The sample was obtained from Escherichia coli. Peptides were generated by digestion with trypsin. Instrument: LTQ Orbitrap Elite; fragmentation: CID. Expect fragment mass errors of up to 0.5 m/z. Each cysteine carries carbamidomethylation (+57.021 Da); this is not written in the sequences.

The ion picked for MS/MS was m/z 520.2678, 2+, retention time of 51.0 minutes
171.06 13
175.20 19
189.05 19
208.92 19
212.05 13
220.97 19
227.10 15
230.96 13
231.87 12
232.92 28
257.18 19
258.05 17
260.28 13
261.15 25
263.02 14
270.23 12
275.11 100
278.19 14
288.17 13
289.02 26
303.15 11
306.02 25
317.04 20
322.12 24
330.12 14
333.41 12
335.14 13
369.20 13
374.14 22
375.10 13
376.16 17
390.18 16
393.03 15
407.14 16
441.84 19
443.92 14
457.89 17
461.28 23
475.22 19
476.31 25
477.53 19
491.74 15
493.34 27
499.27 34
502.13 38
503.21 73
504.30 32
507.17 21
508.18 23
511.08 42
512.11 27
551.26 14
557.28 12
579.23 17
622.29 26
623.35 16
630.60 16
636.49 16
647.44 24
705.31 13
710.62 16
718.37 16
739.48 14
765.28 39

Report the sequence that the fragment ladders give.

The precursor's neutral mass is 1038.521 Da, given m/z 520.2678 and charge 2+.

y series | from C-terminus | start H2O + H+ (19.018):
y2 275.11: +256.09 = possibly K/Q + K/Q
y3 390.18: +115.07 = D
y4 461.28: +71.10 = A
y5 647.44: +186.16 = W
y6 718.37: +70.93 = A
Last y -> MH+ (whole peptide): 321.16 = an unresolved gap

b series from the N-terminal end, starting value H+ (1.007):
b2 220.97: +219.96 = maybe G + Y; order not shown
b3 322.12: +101.15 = T
b5 579.23: +257.11 = maybe A + W, or C(+57.02) + P, or E + K/Q, or R + T; order not shown
b? 765.28: +186.05 = maybe W, or A + D, or E + G, or S + V; order not shown
MH+ minus water minus the last b ion: 256.24 = possibly K/Q + K/Q

Combined: <219.96>TAWAD<256.09>. These steps give only the mass of each gap.

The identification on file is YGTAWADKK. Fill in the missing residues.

The gap of 219.96 is YG, calculated 220.085.
The gap of 256.09 is KK, calculated 256.190.
Total: 1038.513 Da calculated, 1038.521 Da from the precursor.

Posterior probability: 98%
What each peak is: 220.97 (b2+), 257.18 (y2-H2O+), 275.11 (y2+), 322.12 (b3+), 390.18 (y3+), 461.28 (y4+), 511.08 (parent-H2O++), 579.23 (b5+), 647.44 (y5+), 718.37 (y6+), 765.28 (b7+)